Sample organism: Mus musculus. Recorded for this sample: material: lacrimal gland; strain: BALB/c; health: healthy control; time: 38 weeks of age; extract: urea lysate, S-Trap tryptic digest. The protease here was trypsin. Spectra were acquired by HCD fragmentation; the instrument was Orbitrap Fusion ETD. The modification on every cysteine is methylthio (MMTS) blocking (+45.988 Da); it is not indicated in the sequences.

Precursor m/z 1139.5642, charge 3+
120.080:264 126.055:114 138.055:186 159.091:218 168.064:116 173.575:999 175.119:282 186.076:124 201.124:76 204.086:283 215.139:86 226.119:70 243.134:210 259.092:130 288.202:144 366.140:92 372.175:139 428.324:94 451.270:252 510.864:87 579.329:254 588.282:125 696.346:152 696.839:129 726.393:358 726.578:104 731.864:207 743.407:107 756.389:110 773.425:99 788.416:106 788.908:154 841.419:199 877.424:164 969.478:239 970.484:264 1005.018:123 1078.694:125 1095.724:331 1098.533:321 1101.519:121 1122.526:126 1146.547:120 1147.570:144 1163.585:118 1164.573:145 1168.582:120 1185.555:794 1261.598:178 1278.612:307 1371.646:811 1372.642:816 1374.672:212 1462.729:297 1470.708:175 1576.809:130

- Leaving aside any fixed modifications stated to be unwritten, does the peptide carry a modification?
  No modification to report.

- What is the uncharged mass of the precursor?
  3415.671 Da; that is (m/z − 1.00728) times 3.

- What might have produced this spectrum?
  1. LGDFLNLENFDLALLEEVWSEQDFQYLR (confidence 99%)

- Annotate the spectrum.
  [(175.12, "y(1)"), (288.20, "y(2)"), (451.27, "y(3)"), (579.33, "y(4)"), (726.39, "y(5)"), (841.42, "y(6)"), (969.48, "y(7)"), (1098.53, "y(8)"), (1185.56, "y(9)"), (1371.65, "y(10)"), (1470.71, "y(11)"), (773.43, "b(7)"), (1163.59, "b(10)"), (1278.61, "b(11)"), (1462.73, "b(13)"), (756.39, "b(7)-NH3"), (1146.55, "b(10)-NH3"), (1261.60, "b(11)-NH3"), (1374.67, "b(12)-NH3"), (215.14, "internal-LE-CO"), (243.13, "internal-LE"), (259.09, "internal-EE"), (372.18, "internal-LEE"), (120.08, "imm F"), (159.09, "imm W"), (970.48, "y(7) isotope"), (1372.64, "y(10) isotope")]

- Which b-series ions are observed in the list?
  b7, b10, b11 and b13.

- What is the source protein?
  Sphingomyelin phosphodiesterase 2 (Smpd2, O70572), residues 33 to 60.

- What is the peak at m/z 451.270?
  The ion y(3) accounts for m/z 451.270: the last 3 residues (YLR), charge 1+.

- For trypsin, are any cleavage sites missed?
  No missed cleavages.